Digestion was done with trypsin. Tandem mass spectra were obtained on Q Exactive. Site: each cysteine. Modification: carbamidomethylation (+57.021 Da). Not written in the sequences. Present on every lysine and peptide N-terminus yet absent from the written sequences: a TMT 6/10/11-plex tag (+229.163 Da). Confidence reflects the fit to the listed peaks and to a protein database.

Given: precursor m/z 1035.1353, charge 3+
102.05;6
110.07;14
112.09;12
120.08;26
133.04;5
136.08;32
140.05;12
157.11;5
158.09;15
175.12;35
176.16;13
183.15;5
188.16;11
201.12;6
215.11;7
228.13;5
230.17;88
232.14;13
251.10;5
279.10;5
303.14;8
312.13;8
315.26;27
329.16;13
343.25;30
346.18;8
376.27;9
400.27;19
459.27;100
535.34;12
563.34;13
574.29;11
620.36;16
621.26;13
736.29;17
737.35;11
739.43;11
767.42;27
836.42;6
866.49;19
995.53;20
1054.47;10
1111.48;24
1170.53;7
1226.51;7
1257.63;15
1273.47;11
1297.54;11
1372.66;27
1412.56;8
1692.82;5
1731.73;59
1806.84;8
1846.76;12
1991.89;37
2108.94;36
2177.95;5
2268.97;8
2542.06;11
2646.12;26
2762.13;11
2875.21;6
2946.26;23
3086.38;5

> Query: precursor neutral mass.
Result 3102.384 Da; calc: (m/z − 1.00728) × 3.

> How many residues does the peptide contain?
24 amino acid residues.

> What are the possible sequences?
1) LGYGFVEFDDYRDADDCVYDLNGR: very high, 99%

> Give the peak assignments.
459.27 y4, 230.17 cleaved tag, 1731.73 y14, 175.12 y1, 136.08 Imm-Y, 343.25 b1, 315.26 a1, 1372.66 b10, 767.42 b5, 120.08 Imm-F, 1111.48 y9, 995.53 b7, 400.27 b2, 866.49 b6, 620.36 b4, 158.09 y1-NH3, 1257.63 b9, 563.34 b3, 329.16 y3-NH3, 232.14 y2, 535.34 a3, 1846.76 y15, 112.09 Imm-R-NH3, 1297.54 y11, 739.43 a5, 737.35 y6, 574.29 y5, 1054.47 b16++, 1412.56 y12, 1806.84 b13, 346.18 y3, 1226.51 y10, 215.11 y2-NH3, 102.05 Imm-E, 836.42 y7, 133.04 Imm-C(cam), 251.10 internal DY-CO, 157.11 y1-H2O, 279.10 internal DY, 228.13 internal LN